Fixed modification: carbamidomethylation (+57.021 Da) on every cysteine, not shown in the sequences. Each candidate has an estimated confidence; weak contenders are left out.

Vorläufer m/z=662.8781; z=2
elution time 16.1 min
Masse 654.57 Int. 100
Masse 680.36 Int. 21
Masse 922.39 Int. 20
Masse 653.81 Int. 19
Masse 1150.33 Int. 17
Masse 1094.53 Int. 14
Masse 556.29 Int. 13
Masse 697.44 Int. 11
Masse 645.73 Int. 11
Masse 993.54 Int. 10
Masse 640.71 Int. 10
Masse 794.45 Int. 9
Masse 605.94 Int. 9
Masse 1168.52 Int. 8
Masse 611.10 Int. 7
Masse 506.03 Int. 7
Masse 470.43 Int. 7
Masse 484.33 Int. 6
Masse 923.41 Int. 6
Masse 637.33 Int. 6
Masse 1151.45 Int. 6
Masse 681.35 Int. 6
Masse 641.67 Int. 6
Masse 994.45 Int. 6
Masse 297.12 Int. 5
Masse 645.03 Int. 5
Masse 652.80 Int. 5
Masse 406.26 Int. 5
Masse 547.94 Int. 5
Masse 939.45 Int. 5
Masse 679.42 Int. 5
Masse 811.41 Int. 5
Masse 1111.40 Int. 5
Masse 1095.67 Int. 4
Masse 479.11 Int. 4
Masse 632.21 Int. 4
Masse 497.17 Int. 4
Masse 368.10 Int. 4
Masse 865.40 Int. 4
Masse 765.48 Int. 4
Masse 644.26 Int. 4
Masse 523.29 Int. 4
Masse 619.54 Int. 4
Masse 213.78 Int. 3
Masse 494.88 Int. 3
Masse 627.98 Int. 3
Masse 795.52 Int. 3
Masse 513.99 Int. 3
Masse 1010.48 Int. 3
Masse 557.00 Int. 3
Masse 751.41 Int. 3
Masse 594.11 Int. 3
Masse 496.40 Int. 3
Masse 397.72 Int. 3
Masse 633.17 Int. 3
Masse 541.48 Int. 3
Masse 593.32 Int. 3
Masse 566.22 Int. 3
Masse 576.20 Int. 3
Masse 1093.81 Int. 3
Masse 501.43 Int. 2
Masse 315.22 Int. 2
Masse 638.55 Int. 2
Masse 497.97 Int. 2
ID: NVTAGANPVGIRR (0.99)
Formula: C55H97N21O17
Theoretical neutral mass: 1323.7371 Da
Share of listed intensity explained: 44%
Cleavages seen: 8 of 12
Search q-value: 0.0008
Protein: Chaperonin GroEL (groEL, A0A2T5I8C0)
Species: Trichococcus patagoniensis
Fragment matches: 297.12 b3-18, 315.22 b3, 368.10 b4-18, 484.33 y4-17, 497.17 b6-17, 501.43 y4, 556.29 y11(2+), 605.94 y12(2+), 653.81 p-18(2+), 680.36 y6-17, 681.35 y6-17 13C, 697.44 y6, 794.45 y7-17, 795.52 y7-17 13C, 811.41 y7, 865.40 y8-17, 922.39 y9-17, 923.41 y9-17 13C, 939.45 y9, 993.54 y10-17, 1010.48 y10, 1094.53 y11-17, 1095.67 y11-17 13C, 1150.33 b12, 1151.45 b12 13C

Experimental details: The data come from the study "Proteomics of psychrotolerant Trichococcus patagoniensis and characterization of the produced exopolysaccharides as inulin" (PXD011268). The analysed material came from Trichococcus patagoniensis. The sample: strain: DSM 18806T; material: cells; treatment: growth at 30 °C; extract: French press lysate, in-gel tryptic digest; fraction: gel slice b. Digestion was done with trypsin. Acquisition details: instrument LTQ Orbitrap, fragmentation CID. Expect fragment mass errors of up to 0.5 m/z.